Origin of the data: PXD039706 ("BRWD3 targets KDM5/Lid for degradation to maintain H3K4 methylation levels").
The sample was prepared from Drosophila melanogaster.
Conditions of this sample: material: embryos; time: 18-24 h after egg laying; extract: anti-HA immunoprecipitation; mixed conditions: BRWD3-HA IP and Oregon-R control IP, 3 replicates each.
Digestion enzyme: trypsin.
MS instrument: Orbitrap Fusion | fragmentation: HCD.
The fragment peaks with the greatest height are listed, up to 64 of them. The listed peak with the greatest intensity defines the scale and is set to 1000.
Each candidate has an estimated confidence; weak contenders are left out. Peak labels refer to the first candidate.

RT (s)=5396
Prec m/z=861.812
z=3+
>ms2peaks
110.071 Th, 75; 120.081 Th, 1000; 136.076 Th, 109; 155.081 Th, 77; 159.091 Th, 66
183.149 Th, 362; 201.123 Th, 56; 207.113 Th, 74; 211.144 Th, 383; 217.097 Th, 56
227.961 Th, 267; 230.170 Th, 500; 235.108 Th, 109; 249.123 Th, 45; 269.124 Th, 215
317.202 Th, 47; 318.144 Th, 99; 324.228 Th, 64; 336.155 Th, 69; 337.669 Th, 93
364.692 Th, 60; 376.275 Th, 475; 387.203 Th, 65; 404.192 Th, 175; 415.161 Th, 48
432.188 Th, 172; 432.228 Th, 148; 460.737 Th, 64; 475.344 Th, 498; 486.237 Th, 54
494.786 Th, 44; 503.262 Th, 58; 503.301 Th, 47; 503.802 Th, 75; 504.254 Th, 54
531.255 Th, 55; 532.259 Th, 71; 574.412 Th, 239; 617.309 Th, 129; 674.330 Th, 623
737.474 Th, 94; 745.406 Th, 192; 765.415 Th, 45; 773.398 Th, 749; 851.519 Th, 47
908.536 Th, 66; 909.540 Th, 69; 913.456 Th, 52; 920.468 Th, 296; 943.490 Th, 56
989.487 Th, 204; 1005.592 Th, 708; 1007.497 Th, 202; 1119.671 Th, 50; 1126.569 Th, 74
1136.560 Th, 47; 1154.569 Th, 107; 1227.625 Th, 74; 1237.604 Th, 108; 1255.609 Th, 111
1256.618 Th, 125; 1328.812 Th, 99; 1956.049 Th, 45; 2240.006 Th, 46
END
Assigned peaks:
120.08 imm(F)
773.40 b6
1005.59 y7
674.33 b5
230.17 tag ion
475.34 y2
376.28 y1
211.14 int PI
183.15 int PI-CO
920.47 b7
574.41 y3
269.12 int PGN
989.49 b8-H2O
1007.50 b8
745.41 a6
432.19 int PGNY
432.23 b2
617.31 b4
1256.62 b10 13C
1255.61 b10
136.08 imm(Y)
235.11 int FS
1237.60 b10-H2O
1154.57 b9
1328.81 y10
318.14 int SFT-H2O
737.47 y4
155.08 int PG
207.11 int FS-CO
1126.57 a9
1227.63 a10
336.16 int SFT
909.54 y6 13C
908.54 y6
324.23 int PII
503.26 b3
217.10 int FS-H2O
531.26 int PGNYV
851.52 y5
1136.56 b9-H2O
503.30 y7^2
317.20 b1
249.12 int FT
494.79 y7-NH3^2
Assignment: (tmt)-SDANGVFSFTPIIPGNYVVK(tmt), secure, 99%
Elemental formula: C115[13C]8H189N25[15N]2O33; Theoretical neutral mass: 2582.4150 Da; Share of listed intensity explained: 86%; Backbone bonds with an ion: 17 of 19; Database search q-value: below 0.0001; Precursor neutral mass: 2582.414 Da